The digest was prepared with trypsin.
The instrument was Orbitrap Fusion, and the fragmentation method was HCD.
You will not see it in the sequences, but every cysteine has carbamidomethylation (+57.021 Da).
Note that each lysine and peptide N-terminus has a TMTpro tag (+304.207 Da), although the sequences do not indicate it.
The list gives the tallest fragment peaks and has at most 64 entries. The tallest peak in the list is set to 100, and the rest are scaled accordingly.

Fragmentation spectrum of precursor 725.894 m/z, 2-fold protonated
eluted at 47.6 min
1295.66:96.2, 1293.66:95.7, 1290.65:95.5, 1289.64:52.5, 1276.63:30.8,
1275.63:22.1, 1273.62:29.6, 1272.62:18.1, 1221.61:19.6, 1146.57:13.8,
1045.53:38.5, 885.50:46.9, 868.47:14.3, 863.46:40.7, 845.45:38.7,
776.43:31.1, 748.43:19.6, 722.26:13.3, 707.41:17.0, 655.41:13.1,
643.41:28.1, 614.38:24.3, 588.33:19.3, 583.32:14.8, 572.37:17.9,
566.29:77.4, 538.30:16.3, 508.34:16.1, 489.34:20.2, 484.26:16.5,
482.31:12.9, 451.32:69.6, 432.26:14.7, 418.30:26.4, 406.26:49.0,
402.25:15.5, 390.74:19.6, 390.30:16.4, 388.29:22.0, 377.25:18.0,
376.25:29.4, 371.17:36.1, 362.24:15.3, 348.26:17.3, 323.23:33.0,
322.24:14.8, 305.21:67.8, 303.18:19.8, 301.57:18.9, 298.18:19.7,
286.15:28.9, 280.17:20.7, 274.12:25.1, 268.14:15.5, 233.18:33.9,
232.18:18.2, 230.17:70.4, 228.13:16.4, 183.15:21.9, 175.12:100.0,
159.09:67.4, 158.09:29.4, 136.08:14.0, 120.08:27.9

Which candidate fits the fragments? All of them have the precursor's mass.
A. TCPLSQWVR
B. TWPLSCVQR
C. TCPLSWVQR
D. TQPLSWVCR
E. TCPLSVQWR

Result: C, TCPLSWVQR. Matched b and y ions per candidate: 8 for A, 5 for B, 10 for C, 3 for D and 8 for E.

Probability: 0.99
Peak assignments: 158.09 = y1-NH3; 159.09 = immonium W; 175.12 = y1; 280.17 = int. PLS-H2O; 286.15 = y2-NH3; 298.18 = int. PLS; 303.18 = y2; 305.21 = cleaved tag; 371.17 = int. CPL; 402.25 = y3; 406.26 = b1; 484.26 = int. PLSW; 538.30 = a2; 566.29 = b2; 583.32 = int. PLSWV; 588.33 = y4; 748.43 = a4; 776.43 = b4; 845.45 = b5-H2O; 863.46 = b5; 868.47 = y7-NH3; 885.50 = y7; 1045.53 = y8